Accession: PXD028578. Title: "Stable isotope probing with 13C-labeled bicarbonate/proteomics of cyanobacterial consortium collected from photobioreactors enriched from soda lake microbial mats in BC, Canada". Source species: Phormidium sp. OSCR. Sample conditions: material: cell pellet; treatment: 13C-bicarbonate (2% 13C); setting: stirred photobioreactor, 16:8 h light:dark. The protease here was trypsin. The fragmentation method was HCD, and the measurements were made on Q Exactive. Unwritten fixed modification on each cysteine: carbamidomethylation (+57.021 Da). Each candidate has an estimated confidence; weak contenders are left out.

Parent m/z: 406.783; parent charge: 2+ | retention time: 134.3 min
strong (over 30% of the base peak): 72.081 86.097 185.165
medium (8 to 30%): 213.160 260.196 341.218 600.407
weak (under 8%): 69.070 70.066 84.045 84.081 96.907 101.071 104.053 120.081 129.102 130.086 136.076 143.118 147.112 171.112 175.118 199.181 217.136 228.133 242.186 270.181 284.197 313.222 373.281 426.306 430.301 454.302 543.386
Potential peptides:
* VIGIGILK: 0.99
Modified residues: none | Molecular formula: C39H73N9O9 | Explained intensity: 86% | Backbone bonds with an ion: 6 of 7 | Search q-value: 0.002 | Residues the ladder does not order: V1-I2
What each peak is:
m/z 147.11: y1
m/z 260.20: y2
m/z 373.28: y3
m/z 430.30: y4
m/z 543.39: y5
m/z 600.41: y6
m/z 213.16: b2
m/z 270.18: b3
m/z 129.10: y1-H2O
m/z 130.09: y1-NH3
m/z 185.17: a2
m/z 242.19: a3
m/z 143.12: internal-IG-CO
m/z 171.11: internal-IG
m/z 228.13: internal-GIG
m/z 284.20: internal-IGI
m/z 341.22: internal-IGIG
m/z 72.08: imm(V)
m/z 84.08: imm(K-NH3)
m/z 86.10: imm(L/I)